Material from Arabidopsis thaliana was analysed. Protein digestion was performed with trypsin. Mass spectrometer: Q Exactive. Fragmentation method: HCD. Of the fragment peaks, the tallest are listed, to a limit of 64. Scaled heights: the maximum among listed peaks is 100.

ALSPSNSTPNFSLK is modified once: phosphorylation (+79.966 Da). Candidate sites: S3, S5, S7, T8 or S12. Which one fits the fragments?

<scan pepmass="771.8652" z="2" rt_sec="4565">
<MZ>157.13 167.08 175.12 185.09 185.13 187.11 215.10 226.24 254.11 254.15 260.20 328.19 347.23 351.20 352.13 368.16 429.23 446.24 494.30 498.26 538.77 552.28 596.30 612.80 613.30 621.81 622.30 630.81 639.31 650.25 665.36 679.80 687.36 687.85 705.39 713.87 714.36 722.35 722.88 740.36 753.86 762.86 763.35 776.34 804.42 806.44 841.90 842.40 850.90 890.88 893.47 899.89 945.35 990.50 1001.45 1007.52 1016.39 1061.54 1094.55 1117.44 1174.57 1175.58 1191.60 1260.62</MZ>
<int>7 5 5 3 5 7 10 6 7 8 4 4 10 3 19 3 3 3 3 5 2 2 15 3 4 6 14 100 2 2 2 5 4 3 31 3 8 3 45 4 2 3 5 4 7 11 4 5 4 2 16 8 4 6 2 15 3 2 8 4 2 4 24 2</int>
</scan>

S3 fits b3 at 352.13, y11(2+) at 596.30 and y11 at 1191.60; the alternative, S5, fails to. Ion(s) b3 at 352.13, y8 at 893.47 and y11 at 1191.60: match for S3, no match for S7. The assignment to S3 agrees with b3 at 352.13, y8 at 893.47 and y11 at 1191.60, while the assignment to T8 does not. site: S3 | peptide: ALS(ph)PSNSTPNFSLK.

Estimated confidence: firm
Identified fragments: 260.20 (y2), 347.23 (y3), 494.30 (y4), 705.39 (y6), 806.44 (y7), 893.47 (y8), 1007.52 (y9), 1094.55 (y10), 1191.60 (y11), 596.30 (y11(2+)), 679.80 (y12(2+)), 185.13 (b2), 352.13 (b3), 650.25 (b6), 538.77 (y10-H2O(2+)), 1174.57 (y11-NH3), 1260.62 (y12-H3PO4), 630.81 (y12-H3PO4(2+)), 687.36 (y13-H3PO4(2+)), 254.15 (b3-H3PO4), 351.20 (b4-H3PO4), 552.28 (b6-H3PO4), 639.31 (b7-H3PO4), 740.36 (b8-H3PO4), 157.13 (a2), 722.88 (prec-H3PO4(2+)), 762.86 (prec-H2O(2+)), 763.35 (prec-NH3(2+)), 167.08 (internal-PS-H2O), 185.09 (internal-PS)